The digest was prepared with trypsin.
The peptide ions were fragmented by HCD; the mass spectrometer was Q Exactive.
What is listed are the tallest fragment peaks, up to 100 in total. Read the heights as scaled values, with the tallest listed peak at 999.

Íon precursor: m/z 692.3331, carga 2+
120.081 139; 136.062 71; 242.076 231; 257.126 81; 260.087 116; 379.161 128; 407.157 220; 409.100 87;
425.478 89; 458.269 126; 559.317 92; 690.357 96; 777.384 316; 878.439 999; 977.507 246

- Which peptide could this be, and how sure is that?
  GSDFVTSMTPVSR
Estimated confidence: 99%
Not ruled out: none in contention

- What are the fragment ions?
  y4 (458.269), y5 (559.317), y6 (690.357), y7 (777.384), y8 (878.439), y9 (977.507), b3 (260.087), b4 (407.157), b3-H2O (242.076), a4 (379.161), imm. F (120.081)

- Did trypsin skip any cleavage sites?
  Count: 0.

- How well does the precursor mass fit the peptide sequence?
  Taking 692.3323 as the calculated m/z, the error equals +1.2 ppm.

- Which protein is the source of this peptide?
  Putative serine/threonine-protein kinase YPL150W (YPL150W, Q12152), residues 414 to 426.

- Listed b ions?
  b3 and b4.